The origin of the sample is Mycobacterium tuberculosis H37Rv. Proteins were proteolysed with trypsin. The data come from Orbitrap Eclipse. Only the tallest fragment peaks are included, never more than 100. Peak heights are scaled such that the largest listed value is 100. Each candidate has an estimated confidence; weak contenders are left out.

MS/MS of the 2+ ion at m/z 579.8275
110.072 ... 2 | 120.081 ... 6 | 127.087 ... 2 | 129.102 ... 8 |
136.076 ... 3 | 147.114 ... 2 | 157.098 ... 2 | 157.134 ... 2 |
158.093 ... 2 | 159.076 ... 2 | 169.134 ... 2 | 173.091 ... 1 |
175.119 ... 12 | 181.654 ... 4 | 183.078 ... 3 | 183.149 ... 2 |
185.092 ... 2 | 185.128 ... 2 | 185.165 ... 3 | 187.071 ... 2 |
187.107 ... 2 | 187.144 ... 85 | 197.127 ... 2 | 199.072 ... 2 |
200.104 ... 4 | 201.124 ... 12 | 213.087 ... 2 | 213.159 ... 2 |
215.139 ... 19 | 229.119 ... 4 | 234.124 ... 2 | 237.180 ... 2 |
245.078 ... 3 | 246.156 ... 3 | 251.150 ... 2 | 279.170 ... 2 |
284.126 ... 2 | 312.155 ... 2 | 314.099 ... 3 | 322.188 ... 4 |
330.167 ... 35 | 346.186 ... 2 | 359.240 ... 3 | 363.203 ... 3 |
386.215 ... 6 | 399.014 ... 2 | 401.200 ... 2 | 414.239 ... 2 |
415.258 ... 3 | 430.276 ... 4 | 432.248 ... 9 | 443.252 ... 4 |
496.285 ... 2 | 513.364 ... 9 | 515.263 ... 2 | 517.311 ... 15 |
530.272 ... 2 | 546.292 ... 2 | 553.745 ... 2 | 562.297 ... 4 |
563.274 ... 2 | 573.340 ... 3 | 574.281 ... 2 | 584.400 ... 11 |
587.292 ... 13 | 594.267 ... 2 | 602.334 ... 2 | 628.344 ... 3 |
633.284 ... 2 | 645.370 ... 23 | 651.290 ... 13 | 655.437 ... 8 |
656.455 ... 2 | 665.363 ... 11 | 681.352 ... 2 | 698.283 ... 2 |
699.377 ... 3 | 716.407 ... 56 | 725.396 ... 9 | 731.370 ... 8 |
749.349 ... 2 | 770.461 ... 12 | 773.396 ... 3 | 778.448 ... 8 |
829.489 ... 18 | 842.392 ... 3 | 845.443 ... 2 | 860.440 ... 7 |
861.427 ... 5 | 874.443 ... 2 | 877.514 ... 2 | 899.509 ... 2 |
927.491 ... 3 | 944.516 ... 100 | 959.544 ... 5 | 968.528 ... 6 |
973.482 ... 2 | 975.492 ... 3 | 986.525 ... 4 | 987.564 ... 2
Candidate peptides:
1. TIDIAQSALAR (0.99)
PTMs: none | Elemental formula: C49H87N15O17 | Error: +0.0 ppm | Bonds covered: 9 of 10 | Protein: Uncharacterized NTE family protein Rv1063c (Rv1063c, P9WIY9) | Position in protein: 291-301 | Protein's organism: Mycobacterium tuberculosis | Precursor neutral mass: 1157.640 Da | Order taken from the database: T1-I2
Ions assigned: 175.119 y1 | 246.156 y2 | 359.240 y3 | 430.276 y4 | 517.311 y5 | 645.370 y6 | 716.407 y7 | 829.489 y8 | 944.516 y9 | 215.139 b2 | 330.167 b3 | 443.252 b4 | 158.093 y1-NH3 | 628.344 y6-NH3 | 699.377 y7-NH3 | 927.491 y9-NH3 | 197.127 b2-H2O | 312.155 b3-H2O | 187.144 a2 | 415.258 a4 | 157.134 int IA-CO | 159.076 int SA | 185.128 int IA | 200.104 int AQ | 201.124 int ID-CO | 229.119 int ID